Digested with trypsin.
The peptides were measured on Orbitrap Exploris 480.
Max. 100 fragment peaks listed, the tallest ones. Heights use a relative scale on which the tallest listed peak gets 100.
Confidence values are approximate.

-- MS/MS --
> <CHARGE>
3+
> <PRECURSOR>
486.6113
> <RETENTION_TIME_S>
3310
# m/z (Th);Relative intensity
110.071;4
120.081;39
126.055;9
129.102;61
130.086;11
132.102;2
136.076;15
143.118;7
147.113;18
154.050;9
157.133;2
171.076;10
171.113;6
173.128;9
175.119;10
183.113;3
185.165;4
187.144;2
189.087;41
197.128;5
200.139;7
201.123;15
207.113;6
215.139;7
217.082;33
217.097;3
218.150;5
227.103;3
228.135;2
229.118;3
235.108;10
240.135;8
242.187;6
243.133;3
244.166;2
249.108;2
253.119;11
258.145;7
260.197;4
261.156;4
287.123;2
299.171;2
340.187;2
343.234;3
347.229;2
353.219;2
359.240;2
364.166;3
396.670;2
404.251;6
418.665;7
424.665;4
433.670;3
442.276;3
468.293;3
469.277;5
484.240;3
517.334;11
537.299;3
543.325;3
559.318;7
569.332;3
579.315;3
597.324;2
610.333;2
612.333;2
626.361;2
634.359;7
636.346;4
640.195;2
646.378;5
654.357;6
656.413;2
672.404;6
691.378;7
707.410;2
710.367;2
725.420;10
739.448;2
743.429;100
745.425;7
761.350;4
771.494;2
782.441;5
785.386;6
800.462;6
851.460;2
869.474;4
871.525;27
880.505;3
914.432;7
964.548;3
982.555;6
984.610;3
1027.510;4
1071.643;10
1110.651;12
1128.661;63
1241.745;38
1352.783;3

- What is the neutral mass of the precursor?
  The expression (m/z − 1.00728) × 3 evaluates to 1456.812 Da.

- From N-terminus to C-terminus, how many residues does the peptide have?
  A total of 14 residues.

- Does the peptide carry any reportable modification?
  The answer is no.

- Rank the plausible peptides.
  1. SEIGSLKPEIGSLK, 99%

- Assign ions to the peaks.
  - y7, 743.429
- y11, 1128.661
- y1-H2O, 129.102
- a2, 189.087
- y12, 1241.745
- b2, 217.082
- y8, 871.525
- y1, 147.113
- internal SL, 201.123
- y11-H2O, 1110.651
- y5, 517.334
- y1-NH3, 130.086
- y7-H2O, 725.420
- y10, 1071.643
- internal SL-CO, 173.128
- internal IGS-H2O, 240.135
- internal IGS, 258.145
- internal IG-CO, 143.118
- internal EI-CO, 215.139
- y4, 404.251
- internal IG, 171.113
- y2-H2O, 242.187
- y6, 646.378
- y2, 260.197
- internal PE, 227.103
- internal SL-H2O, 183.113
- y13-H2O, 1352.783
- y9, 984.610
- internal EI, 243.133
- internal PEIGS, 484.240
- internal PEIGSL, 597.324
- internal PEI, 340.187
- y3, 347.229

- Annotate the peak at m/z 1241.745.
  The peak at m/z 1241.745 belongs to y12, i.e. the last 12 residues (IGSLKPEIGSLK), charge 1+.

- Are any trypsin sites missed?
  No.

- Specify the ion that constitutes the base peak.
  The annotation at m/z 743.429 is y7, which stands for the last 7 residues (PEIGSLK), charge 1+.